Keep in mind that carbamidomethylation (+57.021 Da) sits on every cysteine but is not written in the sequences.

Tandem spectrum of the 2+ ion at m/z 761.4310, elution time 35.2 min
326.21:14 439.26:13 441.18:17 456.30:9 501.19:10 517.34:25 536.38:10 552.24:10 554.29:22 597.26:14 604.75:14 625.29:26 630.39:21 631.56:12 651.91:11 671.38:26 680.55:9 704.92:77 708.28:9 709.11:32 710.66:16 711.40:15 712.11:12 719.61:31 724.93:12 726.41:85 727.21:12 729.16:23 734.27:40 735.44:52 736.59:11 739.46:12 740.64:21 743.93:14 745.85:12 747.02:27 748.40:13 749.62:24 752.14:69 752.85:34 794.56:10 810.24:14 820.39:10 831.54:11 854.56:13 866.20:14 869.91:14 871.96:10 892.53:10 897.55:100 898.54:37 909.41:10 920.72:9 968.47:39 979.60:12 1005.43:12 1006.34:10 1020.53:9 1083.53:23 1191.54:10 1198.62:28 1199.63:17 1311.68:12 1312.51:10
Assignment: LPLDDAPAVLGEIAK
Est. probability: 99%
Runners-up: n/a
Elemental formula: C69H116N16O22; Calculated monoisotopic mass: 1520.8450 Da; Precursor mass error: +1.6 ppm; Backbone bonds with an ion: 9 of 14; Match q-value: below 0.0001; Precursor neutral mass: 1520.847 Da
Ions assigned:
897.55,y9
704.92,y14++
752.14,precursor-H2O++
968.47,y10
898.54,y9 isotope
1198.62,y12
625.29,b6
517.34,y5
1083.53,y11
554.29,b5
630.39,y6
1199.63,y12 isotope
711.40,y7-H2O
597.26,a6
439.26,b4
1005.43,b10
1311.68,y13
1312.51,y13 isotope
892.53,b9
1191.54,b12

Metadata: The biological source of the sample is Eubacterium limosum. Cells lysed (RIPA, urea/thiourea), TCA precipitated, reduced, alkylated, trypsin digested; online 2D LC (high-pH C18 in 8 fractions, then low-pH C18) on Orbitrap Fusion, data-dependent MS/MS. The sample: strain: ATCC 8486; genome: CP019962.1; material: cells; treatment: gamma-butyrobetaine as growth substrate; dose: 50 mM; medium: defined anaerobic low salt medium. Digested with trypsin. The mass spectrometer was Orbitrap Fusion. Fragment m/z values are accurate only to about 0.5.